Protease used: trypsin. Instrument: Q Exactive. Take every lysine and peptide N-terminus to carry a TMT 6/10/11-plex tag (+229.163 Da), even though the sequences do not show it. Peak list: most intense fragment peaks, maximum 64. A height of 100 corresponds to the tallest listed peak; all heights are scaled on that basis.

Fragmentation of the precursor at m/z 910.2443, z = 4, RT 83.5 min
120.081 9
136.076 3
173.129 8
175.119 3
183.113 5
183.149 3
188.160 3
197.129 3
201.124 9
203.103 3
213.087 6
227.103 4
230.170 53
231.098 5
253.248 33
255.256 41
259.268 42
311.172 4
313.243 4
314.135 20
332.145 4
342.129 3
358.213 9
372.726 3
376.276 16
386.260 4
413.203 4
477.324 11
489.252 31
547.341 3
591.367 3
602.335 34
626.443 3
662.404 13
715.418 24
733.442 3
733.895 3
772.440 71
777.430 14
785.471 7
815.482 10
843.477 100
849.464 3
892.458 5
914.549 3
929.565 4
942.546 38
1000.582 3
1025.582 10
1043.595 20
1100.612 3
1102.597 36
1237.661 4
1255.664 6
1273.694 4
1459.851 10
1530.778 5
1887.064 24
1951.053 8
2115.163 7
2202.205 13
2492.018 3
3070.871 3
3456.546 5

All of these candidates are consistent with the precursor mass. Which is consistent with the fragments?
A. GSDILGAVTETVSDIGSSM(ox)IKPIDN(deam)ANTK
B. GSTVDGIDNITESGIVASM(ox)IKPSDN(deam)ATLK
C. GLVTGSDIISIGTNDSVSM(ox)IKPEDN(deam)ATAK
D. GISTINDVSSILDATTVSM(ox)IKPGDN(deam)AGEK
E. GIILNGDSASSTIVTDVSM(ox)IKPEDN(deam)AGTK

Choice A, GSDILGAVTETVSDIGSSM(ox)IKPIDN(deam)ANTK. How many b and y ions does each candidate match? 17 for A, 1 for B, 2 for C, 2 for D and 3 for E.

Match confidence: confident
Fragment assignments:
376.276  y1
477.324  y2
591.367  y3
662.404  y4
777.430  y5
892.458  y6
1102.597  y8
1459.851  y9
1951.053  y14
489.252  b3
602.335  b4
715.418  b5
772.440  b6
843.477  b7
942.546  b8
1043.595  b9
1273.694  b11
1887.064  y14-CH4SO
2115.163  y16-CH4SO
2202.205  y17-CH4SO
1025.582  b9-H2O
1255.664  b11-H2O
815.482  a7
914.549  a8
173.129  VT-CO internal
183.113  VT-H2O internal
201.124  VT internal
203.103  TE-CO internal
213.087  TE-H2O internal
231.098  TE internal
314.135  TET-H2O internal
332.145  TET internal
230.170  intact tag